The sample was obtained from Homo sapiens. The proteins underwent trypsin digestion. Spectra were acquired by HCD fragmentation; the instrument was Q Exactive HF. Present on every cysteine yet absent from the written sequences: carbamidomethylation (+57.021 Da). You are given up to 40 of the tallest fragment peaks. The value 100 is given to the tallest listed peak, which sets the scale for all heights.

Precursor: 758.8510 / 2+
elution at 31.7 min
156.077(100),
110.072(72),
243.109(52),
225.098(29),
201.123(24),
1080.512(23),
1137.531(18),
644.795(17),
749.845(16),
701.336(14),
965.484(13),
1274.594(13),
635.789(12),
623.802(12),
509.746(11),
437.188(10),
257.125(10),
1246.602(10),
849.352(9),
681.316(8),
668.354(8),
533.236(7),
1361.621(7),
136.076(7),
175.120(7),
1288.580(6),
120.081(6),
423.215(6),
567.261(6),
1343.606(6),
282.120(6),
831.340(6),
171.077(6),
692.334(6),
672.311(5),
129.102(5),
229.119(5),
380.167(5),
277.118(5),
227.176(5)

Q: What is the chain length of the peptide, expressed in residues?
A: The peptide has 13 residues.

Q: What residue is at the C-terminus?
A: Residue: histidine (H).

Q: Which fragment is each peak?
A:
- y1 +H, 156.08
- y2 +S, 243.11
- y3 +H, 380.17
- y4 +G, 437.19
- y8, 849.35
- y11 +PWR, 1288.58
- y11^2, 644.80
- y12^2 +L, 701.34
- b2 +DL, 229.12
- b5 +PWR, 668.35
- b8 +PAE, 965.48
- b9 +D, 1080.51
- b10 +G, 1137.53
- b11 +H, 1274.59
- b12 +S, 1361.62
- b12^2, 681.32
- y2-H2O, 225.10
- y8-H2O, 831.34
- y11-H2O^2, 635.79
- y12-H2O^2, 692.33
- b12-H2O, 1343.61
- b12-H2O^2, 672.31
- a2, 201.12
- a11, 1246.60
- precursor-H2O^2, 749.85
- internal GHS, 282.12
- imm. H, 110.07

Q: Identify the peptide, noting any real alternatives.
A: DLPWRPAEDGHSH [near certain, 99%]

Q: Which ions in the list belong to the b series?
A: b2, b5, b8, b9, b10, b11 and b12.

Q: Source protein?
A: Laminin subunit beta-2 (LAMB2, P55268), residues 330 to 342.

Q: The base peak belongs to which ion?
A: The m/z 156.077 peak is y1, meaning the last residue (H), charge 1+.

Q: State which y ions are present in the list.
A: y1, y2, y3, y4, y8, y11 and y12.